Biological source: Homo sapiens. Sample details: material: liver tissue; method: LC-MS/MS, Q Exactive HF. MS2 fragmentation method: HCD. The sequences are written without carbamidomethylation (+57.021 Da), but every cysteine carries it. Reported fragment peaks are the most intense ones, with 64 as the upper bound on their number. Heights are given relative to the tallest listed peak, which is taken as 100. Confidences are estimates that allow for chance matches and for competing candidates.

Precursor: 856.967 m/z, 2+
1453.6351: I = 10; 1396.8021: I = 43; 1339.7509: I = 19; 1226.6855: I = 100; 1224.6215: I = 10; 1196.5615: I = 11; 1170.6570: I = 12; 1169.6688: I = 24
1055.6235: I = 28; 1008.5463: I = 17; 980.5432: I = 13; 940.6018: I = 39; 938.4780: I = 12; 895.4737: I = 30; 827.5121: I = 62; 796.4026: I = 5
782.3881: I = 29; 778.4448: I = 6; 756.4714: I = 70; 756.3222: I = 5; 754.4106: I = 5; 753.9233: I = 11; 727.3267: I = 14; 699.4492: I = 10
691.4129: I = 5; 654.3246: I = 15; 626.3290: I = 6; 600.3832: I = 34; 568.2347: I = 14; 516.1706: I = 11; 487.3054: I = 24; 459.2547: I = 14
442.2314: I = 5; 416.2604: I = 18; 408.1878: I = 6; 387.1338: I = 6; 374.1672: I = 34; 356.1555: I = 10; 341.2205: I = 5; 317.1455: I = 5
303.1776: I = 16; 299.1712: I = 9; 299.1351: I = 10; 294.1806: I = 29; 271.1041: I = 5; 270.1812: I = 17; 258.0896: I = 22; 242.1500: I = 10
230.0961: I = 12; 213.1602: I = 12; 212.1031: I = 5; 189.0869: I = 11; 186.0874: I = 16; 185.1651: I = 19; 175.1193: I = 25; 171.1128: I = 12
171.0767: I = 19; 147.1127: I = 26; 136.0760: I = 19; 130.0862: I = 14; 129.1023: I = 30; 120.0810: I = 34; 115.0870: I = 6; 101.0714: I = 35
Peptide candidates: {"STQGLGNDLAGVLALQR": "99%"}
Modifications: none
Formula: C72H125N23O25
Matched intensity: 61%
Bonds covered: 15 of 16
Precursor neutral mass: 1711.919 Da
Explained peaks: 101.0714 is Q immonium, 171.0767 is b2-H2O, 171.1128 is internal GL, 175.1193 is y1, 185.1651 is internal VL-CO, 186.0874 is internal QG, 189.0869 is b2, 213.1602 is internal VL, 242.1500 is internal LQ, 270.1812 is internal GVL, 299.1351 is b3-H2O, 299.1712 is internal QGL, 303.1776 is y2, 317.1455 is b3, 341.2205 is internal LAGV, 356.1555 is b4-H2O, 374.1672 is b4, 416.2604 is y3, 487.3054 is y4, 600.3832 is y5, 699.4492 is y6, 753.9233 is y15-H2O++, 754.4106 is y15-NH3++, 756.3222 is b8-NH3, 756.4714 is y7, 827.5121 is y8, 940.6018 is y9, 1055.6235 is y10, 1169.6688 is y11, 1226.6855 is y12, 1396.8021 is y14